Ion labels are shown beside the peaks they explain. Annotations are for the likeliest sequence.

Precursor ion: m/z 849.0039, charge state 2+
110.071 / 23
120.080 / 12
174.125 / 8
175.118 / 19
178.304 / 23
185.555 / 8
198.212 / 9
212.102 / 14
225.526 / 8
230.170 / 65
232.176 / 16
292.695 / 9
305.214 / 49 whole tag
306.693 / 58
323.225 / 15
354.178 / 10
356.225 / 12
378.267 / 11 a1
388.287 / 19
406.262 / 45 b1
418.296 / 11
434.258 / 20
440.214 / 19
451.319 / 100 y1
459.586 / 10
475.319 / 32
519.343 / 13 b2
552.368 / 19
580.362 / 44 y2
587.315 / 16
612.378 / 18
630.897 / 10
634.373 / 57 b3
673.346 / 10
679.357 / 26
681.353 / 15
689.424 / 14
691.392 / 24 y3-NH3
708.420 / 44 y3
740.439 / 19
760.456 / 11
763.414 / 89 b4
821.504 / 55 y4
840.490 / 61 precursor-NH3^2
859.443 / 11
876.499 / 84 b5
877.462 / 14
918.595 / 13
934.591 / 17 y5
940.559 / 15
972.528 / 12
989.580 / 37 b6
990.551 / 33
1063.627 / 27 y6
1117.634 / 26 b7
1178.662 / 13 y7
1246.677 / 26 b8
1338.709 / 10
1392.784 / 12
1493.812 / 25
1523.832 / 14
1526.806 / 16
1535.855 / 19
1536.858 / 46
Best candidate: (tmtpro)-TLDEILQEK(tmtpro)
ID confidence: 99%
Monoisotopic mass: 1695.9904 Da
Precursor mass error: +1.7 ppm
Explained intensity: 50%
Bond coverage: 8 of 8
Measured neutral mass: 1695.993 Da
Order not shown by the fragments: none

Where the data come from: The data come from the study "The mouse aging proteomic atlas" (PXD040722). Organism of origin: Mus musculus. Recorded for this sample: strain: C57BL/6J; genotype: wild type; mixed in run: ages 6, 15, 24 and 30 months. The sample was digested using trypsin. Spectra from Orbitrap Fusion Lumos.